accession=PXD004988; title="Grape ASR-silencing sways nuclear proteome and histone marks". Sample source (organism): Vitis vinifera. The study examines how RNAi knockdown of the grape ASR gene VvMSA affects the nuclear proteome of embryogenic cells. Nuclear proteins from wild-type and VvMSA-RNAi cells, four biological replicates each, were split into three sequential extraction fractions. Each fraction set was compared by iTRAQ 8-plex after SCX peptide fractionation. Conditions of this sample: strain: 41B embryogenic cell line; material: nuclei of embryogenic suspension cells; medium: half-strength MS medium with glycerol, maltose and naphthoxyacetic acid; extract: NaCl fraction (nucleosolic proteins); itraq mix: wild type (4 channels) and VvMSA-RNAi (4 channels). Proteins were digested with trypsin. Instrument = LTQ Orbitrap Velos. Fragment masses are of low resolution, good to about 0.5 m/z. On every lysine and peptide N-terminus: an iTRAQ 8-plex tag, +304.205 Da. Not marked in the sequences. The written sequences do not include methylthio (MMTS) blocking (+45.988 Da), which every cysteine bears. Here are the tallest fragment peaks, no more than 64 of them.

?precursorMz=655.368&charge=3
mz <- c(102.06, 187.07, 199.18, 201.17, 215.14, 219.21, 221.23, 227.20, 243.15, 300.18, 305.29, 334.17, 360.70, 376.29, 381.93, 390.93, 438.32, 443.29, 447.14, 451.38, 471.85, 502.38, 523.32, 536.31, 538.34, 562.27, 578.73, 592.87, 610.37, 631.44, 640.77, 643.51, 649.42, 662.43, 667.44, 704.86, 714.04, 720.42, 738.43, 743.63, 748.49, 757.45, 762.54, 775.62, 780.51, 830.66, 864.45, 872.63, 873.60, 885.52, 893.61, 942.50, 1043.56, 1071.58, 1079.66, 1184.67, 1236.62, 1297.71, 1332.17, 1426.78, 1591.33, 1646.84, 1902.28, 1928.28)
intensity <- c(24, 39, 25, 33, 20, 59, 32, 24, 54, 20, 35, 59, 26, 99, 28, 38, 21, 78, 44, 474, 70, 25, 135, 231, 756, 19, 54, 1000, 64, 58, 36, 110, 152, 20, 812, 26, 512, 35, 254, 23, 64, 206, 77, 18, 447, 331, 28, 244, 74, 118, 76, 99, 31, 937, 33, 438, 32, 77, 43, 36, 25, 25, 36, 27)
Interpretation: AFSQFGEILESK (very strong, 99%)
Matched intensity: 79% | Bonds covered: 11 of 11 | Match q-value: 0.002 | Precursor neutral mass: 1963.082 Da | Residues the ladder does not order: none
Peaks accounted for: 334.17 -> y3++, 376.29 -> b1, 390.93 -> y4++, 443.29 -> b5++, 451.38 -> y1, 471.85 -> b6++, 523.32 -> b2, 536.31 -> b7++, 538.34 -> y2, 592.87 -> b8++, 610.37 -> b3, 667.44 -> y3, 704.86 -> b10-H2O++, 714.04 -> b10++, 720.42 -> b4-H2O, 738.43 -> b4, 748.49 -> b11-H2O++, 757.45 -> b11++, 762.54 -> y4-H2O, 780.51 -> y4, 885.52 -> b5, 893.61 -> y5, 942.50 -> b6, 1071.58 -> b7, 1079.66 -> y7, 1184.67 -> b8, 1297.71 -> b9, 1426.78 -> b10